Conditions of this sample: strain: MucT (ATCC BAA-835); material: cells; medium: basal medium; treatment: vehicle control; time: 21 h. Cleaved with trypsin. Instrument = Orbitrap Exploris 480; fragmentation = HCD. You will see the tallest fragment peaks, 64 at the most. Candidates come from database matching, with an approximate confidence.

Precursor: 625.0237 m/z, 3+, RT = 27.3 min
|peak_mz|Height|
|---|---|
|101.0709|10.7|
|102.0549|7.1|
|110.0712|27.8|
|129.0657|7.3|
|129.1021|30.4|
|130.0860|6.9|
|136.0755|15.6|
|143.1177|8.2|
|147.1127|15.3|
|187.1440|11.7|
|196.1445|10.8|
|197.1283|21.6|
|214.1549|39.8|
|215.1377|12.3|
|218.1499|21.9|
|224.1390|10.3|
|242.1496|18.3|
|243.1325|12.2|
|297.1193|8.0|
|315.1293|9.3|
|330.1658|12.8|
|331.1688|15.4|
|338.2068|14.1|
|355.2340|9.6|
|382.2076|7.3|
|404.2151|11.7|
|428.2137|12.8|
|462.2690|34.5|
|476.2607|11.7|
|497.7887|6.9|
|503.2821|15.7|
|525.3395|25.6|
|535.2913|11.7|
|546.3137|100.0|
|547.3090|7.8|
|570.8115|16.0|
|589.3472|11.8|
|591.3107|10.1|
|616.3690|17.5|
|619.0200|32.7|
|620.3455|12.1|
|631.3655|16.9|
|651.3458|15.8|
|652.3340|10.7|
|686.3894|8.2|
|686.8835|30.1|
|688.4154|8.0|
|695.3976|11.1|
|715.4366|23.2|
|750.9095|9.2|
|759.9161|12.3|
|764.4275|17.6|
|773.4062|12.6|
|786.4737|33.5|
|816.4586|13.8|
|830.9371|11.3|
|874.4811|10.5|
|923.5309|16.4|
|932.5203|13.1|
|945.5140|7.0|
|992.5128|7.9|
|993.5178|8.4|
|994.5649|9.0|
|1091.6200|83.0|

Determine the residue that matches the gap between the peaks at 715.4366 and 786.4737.
The observed gap, 71.0371, agrees with the residue mass of alanine (A), 71.0371.

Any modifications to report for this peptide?
Negative.

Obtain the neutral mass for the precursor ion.
Subtract 1.00728 from the m/z and multiply the result by 3: 1872.049 Da.

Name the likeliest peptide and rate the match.
QLLEQGIPAHAVIVGEAK
Probability correct: 99%

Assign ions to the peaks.
| m/z | ion |
|---|---|
| 147.1127 | y1 |
| 218.1499 | y2 |
| 404.2151 | y4 |
| 503.2821 | y5 |
| 616.3690 | y6 |
| 715.4366 | y7 |
| 786.4737 | y8 |
| 923.5309 | y9 |
| 462.2690 | y9^2+ |
| 994.5649 | y10 |
| 497.7887 | y10^2+ |
| 1091.6200 | y11 |
| 546.3137 | y11^2+ |
| 631.3655 | y13^2+ |
| 695.3976 | y14^2+ |
| 759.9161 | y15^2+ |
| 816.4586 | y16^2+ |
| 242.1496 | b2 |
| 355.2340 | b3 |
| 129.1021 | y1-H2O |
| 130.0860 | y1-NH3 |
| 330.1658 | y3-NH3 |
| 686.3894 | y14-H2O^2+ |
| 686.8835 | y14-NH3^2+ |
| 750.9095 | y15-H2O^2+ |
| 224.1390 | b2-H2O |
| 338.2068 | b3-NH3 |
| 651.3458 | b6-H2O |
| 652.3340 | b6-NH3 |
| 764.4275 | b7-H2O |
| 932.5203 | b9-H2O |
| 535.2913 | b10-H2O^2+ |
| 570.8115 | b11-H2O^2+ |
| 620.3455 | b12-H2O^2+ |
| 101.0709 | a1 |
| 214.1549 | a2 |
| 619.0200 | p-H2O^3+ |
| 215.1377 | int LE-CO |
| 243.1325 | int LE |
| 297.1193 | int EQG-H2O |
| 315.1293 | int EQG |
| 428.2137 | int LEQG |
| 476.2607 | int PAHAV |
| 589.3472 | int PAHAVI |
| 102.0549 | immonium E |
| 110.0712 | immonium H |